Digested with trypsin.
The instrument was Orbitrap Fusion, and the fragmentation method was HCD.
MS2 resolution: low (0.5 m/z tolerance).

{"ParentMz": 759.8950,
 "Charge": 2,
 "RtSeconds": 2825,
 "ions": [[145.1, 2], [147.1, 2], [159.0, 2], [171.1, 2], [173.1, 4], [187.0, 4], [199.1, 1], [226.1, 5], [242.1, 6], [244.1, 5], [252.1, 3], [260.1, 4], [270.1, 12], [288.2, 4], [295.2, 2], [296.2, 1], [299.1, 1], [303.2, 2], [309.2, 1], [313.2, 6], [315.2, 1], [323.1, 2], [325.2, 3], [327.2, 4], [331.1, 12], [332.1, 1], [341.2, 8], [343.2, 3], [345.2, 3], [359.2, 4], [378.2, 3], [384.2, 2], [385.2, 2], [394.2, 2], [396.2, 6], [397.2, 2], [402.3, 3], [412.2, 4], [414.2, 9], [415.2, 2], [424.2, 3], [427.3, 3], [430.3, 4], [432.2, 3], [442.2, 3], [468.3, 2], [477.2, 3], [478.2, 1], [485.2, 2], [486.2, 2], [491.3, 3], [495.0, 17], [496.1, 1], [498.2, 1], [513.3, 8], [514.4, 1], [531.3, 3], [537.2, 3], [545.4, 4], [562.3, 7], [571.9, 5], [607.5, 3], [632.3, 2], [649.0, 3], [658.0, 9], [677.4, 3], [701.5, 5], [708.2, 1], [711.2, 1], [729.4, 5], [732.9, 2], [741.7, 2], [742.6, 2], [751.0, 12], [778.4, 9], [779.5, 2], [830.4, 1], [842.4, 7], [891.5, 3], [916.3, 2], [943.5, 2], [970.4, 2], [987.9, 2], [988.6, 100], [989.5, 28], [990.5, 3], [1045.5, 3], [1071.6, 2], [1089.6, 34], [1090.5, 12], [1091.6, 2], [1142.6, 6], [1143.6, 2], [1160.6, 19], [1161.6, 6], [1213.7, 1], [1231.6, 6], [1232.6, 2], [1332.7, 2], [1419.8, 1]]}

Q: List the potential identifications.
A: VSTAATPITDAC[Carbamidomethyl]AIK (0.99)

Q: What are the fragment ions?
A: y1 147.1; b2 187.0; y2-H2O 242.1; b3-H2O 270.1; b3 288.2; y3-H2O 313.2; y3 or a4 331.1; b4-H2O 341.2; b4 359.2; a5 402.3; b5-H2O 412.2; b5 430.3; y4 491.3; y9++ 495.0; b6-H2O 513.3; b6-H2O isotope 514.4; b6 531.3; y5 562.3; y13-H2O++ 658.0; y6 677.4; p-H2O++ 751.0; y7 778.4; y7 isotope 779.5; b9 842.4; y8 891.5; y9 988.6; y9 isotope 989.5; y10 1089.6; y10 isotope 1090.5; y11-H2O 1142.6; y11 1160.6; y11 isotope 1161.6

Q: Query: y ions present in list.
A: y1, y4, y5, y6, y7, y8, y9, y10 and y11.